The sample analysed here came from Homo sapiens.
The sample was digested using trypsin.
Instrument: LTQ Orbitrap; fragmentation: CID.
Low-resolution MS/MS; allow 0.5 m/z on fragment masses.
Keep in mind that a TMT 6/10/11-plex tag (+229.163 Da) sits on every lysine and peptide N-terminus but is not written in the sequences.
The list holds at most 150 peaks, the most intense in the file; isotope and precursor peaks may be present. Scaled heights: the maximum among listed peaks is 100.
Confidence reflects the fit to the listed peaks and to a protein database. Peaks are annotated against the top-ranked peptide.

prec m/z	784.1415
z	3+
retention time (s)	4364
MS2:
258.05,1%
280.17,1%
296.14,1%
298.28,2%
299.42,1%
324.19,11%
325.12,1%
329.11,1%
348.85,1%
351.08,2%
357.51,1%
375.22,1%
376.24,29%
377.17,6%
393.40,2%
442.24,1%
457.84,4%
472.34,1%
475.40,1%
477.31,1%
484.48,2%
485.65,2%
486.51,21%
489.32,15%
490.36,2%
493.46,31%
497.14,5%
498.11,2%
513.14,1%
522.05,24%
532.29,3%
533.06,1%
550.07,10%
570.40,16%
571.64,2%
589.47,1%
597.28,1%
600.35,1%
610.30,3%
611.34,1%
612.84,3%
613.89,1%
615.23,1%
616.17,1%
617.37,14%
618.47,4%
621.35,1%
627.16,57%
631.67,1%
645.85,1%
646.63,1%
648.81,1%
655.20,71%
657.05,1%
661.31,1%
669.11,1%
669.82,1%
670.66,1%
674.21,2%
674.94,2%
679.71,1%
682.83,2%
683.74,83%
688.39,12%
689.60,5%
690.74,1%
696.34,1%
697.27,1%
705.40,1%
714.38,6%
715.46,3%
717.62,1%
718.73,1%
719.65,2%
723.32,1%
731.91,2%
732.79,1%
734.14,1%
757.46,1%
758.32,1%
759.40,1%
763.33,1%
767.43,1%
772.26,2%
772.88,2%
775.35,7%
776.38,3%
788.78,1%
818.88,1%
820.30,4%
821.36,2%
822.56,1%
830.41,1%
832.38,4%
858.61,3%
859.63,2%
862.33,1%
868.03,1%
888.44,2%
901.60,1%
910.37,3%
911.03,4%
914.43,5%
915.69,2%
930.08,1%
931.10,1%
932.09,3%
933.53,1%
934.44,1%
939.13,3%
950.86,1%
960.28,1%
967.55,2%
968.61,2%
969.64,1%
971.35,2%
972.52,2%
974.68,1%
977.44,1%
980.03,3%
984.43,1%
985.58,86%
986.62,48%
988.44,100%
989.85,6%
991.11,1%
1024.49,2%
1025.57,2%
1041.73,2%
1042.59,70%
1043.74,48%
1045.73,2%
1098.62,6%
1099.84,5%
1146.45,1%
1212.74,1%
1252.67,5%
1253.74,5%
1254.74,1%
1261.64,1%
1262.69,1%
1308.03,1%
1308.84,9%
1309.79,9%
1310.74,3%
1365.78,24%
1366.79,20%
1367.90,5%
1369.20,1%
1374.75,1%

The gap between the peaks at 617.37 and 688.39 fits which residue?
Gap: 71.02 | Match: alanine (A) | Residue mass: 71.04

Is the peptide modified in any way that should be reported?
No, nothing to report.

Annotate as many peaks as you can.
y1 (376.24); y2 (489.32); y3 (617.37); y4 (688.39); y5 (775.35); y7 (985.58); y7^2 (493.46); y8 (1098.62); y8^2 (550.07); y10 (1308.84); y10^2 (655.20); b5 (714.38); b7 (914.43); b8^2 (486.51); b9 (1042.59); b9^2 (522.05); b10^2 (570.40); b11 (1252.67); b11^2 (627.16); b12 (1365.78); b12^2 (683.74); b18^2 (988.44); y7-H2O (967.55); b16-H2O^2 (858.61); y1 M+1 (377.17); y2 M+1 (490.36); y3 M+1 (618.47); b5 M+1 (715.46); y5 M+1 (776.38); y7 M+1 (986.62); b9 M+1 (1043.74); b11 M+1 (1253.74); y10 M+1 (1309.79); b12 M+1 (1366.79)

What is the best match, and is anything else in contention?
VQGTVAEGAPIIPISAQLK - firm

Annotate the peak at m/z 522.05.
At m/z 522.05: b9^2, corresponding to the first 9 residues (VQGTVAEGA), charge 2+.

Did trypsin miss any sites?
No.